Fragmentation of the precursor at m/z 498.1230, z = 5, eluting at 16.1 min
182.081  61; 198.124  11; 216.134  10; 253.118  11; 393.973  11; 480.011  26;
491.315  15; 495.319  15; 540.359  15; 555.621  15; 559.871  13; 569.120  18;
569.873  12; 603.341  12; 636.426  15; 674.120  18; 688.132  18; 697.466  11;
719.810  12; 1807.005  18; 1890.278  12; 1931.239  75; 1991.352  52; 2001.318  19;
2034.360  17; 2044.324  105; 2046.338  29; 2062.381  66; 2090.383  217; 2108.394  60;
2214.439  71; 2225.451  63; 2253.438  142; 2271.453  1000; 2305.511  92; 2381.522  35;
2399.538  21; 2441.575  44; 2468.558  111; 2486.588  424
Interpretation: SKGGLIKTKRKRKKQRVKIAY (prob. 0.90)
Formula: C111H204N38O26
Calculated monoisotopic mass: 2485.5809 Da
Precursor mass error: -0.9 ppm
Explained intensity: 69%
Backbone bonds with an ion: 8 of 20
Species: Homo sapiens
Identified fragments:
182.081	y1
253.118	y2
1931.239	y15
2044.324	y16
719.810	y17³⁺
2214.439	y18
2271.453	y19
2399.538	y20
216.134	b2
2305.511	b20
2253.438	y19-H2O
2381.522	y20-H2O
198.124	b2-H2O
2486.588	precursor

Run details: Species: Homo sapiens. Experimental condition: material: leukemic blasts; clinical group: acute myeloid leukemia; extract: MHC class I peptides. The peptides were measured without protease digestion. Spectrometer: Q Exactive HF.